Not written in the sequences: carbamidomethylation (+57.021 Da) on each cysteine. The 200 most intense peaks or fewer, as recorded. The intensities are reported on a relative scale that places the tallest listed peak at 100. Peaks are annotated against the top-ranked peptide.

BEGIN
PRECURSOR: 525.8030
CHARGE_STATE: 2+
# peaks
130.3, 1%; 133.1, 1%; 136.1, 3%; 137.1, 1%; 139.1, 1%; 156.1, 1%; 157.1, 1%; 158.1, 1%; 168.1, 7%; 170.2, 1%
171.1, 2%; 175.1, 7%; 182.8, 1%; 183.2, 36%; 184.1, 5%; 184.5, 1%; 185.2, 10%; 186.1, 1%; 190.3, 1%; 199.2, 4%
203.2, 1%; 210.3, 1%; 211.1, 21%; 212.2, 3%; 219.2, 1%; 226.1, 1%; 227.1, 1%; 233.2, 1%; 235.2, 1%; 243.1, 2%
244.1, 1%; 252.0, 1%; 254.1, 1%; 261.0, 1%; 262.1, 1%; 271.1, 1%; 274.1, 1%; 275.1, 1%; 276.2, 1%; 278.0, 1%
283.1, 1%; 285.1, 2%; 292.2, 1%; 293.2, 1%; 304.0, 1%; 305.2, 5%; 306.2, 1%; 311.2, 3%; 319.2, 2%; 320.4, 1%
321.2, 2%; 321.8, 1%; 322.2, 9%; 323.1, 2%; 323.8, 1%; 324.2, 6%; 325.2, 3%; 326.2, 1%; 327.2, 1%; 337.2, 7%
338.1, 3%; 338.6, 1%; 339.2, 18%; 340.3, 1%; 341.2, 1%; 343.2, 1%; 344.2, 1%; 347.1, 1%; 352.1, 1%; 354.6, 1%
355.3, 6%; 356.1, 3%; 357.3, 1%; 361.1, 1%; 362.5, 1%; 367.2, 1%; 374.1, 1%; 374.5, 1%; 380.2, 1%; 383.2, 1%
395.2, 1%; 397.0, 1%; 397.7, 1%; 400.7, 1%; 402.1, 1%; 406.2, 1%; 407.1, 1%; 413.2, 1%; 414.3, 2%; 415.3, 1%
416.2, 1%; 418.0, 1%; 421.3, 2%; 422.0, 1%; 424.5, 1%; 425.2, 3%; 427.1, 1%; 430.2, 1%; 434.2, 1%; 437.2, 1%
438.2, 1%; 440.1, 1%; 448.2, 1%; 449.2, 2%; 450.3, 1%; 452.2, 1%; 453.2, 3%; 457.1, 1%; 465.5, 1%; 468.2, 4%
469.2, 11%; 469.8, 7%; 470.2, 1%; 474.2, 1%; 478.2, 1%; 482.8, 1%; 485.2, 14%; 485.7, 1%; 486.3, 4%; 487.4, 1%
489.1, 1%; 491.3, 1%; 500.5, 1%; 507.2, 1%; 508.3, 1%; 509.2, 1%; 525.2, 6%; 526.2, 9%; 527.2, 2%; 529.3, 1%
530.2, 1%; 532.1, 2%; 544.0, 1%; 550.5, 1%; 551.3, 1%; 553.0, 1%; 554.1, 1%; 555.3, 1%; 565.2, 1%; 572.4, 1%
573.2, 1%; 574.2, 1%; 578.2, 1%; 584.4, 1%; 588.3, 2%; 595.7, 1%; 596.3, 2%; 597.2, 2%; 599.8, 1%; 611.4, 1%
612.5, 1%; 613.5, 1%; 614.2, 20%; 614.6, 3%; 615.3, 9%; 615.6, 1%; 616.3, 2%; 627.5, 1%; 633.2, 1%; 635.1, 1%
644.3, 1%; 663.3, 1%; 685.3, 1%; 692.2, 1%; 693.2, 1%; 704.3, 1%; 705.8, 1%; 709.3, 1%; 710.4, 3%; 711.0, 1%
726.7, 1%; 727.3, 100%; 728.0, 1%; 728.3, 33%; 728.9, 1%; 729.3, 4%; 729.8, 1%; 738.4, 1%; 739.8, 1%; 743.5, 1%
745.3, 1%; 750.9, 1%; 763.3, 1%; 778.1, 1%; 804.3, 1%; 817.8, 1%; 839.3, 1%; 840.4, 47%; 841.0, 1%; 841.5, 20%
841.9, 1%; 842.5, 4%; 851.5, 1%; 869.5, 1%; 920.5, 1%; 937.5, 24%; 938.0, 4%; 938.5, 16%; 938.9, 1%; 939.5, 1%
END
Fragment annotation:
- y1, 175.1
- y2, 322.2
- y3, 485.2
- y4, 614.2
- y5, 727.3
- y6, 840.4
- y7, 937.5
- y7^2, 469.2
- b2, 211.1
- b3, 324.2
- b6, 729.3
- y2-NH3, 305.2
- y3-NH3, 468.2
- y4-H2O, 596.3
- y4-NH3, 597.2
- y5-NH3, 710.4
- a2, 183.2
- Y immonium, 136.1
Call: IPILEYFR
Confidence: 99%
Formula: C52H79N11O12
Precursor error: +0.5 ppm
Protein match: Ribonuclease, Rne/Rng family (Tery_0483, Q118Y5)
Location: 255-262
Organism: Trichodesmium erythraeum
Precursor neutral mass: 1049.591 Da

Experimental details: Source organism: Trichodesmium erythraeum IMS101. Sample details: strain: IMS101. The protease here was trypsin. Instrument = Orbitrap Fusion. MS2 resolution: low (0.5 m/z tolerance).